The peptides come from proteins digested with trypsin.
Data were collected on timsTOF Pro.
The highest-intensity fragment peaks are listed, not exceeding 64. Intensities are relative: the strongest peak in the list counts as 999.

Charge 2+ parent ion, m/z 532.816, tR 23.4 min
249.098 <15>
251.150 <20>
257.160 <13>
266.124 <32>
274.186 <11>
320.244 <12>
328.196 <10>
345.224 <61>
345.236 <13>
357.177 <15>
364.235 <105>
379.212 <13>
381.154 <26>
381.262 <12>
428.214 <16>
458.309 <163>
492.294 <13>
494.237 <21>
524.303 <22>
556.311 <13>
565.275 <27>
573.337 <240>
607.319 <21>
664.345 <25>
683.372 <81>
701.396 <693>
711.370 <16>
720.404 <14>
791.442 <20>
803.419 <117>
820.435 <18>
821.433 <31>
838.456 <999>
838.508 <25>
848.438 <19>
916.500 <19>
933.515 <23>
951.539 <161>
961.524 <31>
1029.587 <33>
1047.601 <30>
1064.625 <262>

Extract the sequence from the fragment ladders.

The precursor at m/z 532.816 with charge 2+ has a neutral mass of 1063.617 Da.

y series (read from the C-terminus; start 19.018, water plus a proton):
y2 274.186: +255.168 = a gap (could be R + V, in either order)
y3 345.224: +71.038 = A
y4 458.309: +113.085 = L/I
y5 573.337: +115.028 = D
y6 701.396: +128.059 = Q
y7 838.456: +137.060 = H
y8 951.539: +113.083 = L/I
Beyond the last y ion, up to the whole peptide (MH+): 113.09 = L/I

For the b series, read from the N-terminus and start from a proton (1.007):
b ion 364.235: +363.228 = an unread stretch
b ion 492.294: +128.059 = Q
b ion 607.319: +115.025 = D
b ion 720.404: +113.085 = L/I
b ion 791.442: +71.038 = A
Difference between MH+ less water and the last b ion: 255.17 = a gap (could be R + V, in either order)

These steps get as far as LLHQDLA<gap 255.168>, leaving the gaps open. Any L could be I.

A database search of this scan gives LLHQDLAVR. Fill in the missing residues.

255.168: VR, 255.170 by calculation
The peptide's calculated mass is 1063.614 Da.

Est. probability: 0.99
Peak labels:
  838.46 y7
  701.40 y6
  1064.63 p
  573.34 y5
  458.31 y4
  951.54 y8
  364.24 b3
  345.22 y3
  266.12 int. HQ
  821.43 y7-NH3
  381.15 int. HQD
  524.30 p-NH3^2+
  607.32 b5
  494.24 int. LHQD
  791.44 b7
  251.15 int. LH
  428.21 int. QDLA
  357.18 int. QDL
  720.40 b6
  257.16 y2-NH3
  556.31 y5-NH3
  492.29 b4
  379.21 int. LHQ
  274.19 y2
  328.20 y3-NH3